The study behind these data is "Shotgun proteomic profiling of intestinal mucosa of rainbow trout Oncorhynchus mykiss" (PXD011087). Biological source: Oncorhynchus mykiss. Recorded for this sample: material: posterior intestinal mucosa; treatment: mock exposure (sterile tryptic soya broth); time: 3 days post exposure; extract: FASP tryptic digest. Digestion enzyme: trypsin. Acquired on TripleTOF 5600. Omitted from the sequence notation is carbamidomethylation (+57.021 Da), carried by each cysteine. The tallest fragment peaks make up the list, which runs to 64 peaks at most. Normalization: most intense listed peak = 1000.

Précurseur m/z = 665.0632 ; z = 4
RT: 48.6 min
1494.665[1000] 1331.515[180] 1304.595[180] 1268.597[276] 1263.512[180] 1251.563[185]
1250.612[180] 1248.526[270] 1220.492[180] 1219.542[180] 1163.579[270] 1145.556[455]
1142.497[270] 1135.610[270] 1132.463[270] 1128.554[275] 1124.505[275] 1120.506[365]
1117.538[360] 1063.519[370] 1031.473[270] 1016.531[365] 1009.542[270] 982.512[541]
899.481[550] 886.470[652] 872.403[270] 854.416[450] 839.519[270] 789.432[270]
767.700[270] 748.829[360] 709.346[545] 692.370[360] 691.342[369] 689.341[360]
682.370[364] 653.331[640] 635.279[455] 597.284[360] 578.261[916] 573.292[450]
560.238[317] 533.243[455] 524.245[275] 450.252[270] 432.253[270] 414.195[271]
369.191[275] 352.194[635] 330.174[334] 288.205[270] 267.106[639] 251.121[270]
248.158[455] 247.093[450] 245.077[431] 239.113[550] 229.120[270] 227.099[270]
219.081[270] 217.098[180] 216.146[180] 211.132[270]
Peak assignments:
1494.665: y13
578.261: b5-H2O
352.194: internal ITH
709.346: b6
982.512: b8-H2O
248.158: y2
1145.556: b9-H2O
573.292: b9-H2O(2+)
854.416: b7-H2O
245.077: b2
691.342: b6-H2O
597.284: y10-H2O(2+)
1268.597: y11
1124.505: y9
872.403: b7
1031.473: y17(2+)
1163.579: b9
1251.563: y11-NH3
Proposed sequence: EDITHLYKYPEGSDEEREAFTK
Chance of being right: 90%
Could also be: none
Modifications: none; Formula: C117H173N29O42; Monoisotopic mass: 2656.2293 Da; Error: -2.1 ppm; Neutral mass: 2656.224 Da; Order taken from the database: E1-D2, I3-H5, K8-Y9, P10-E11, G12-S13, D14-F20, T21-K22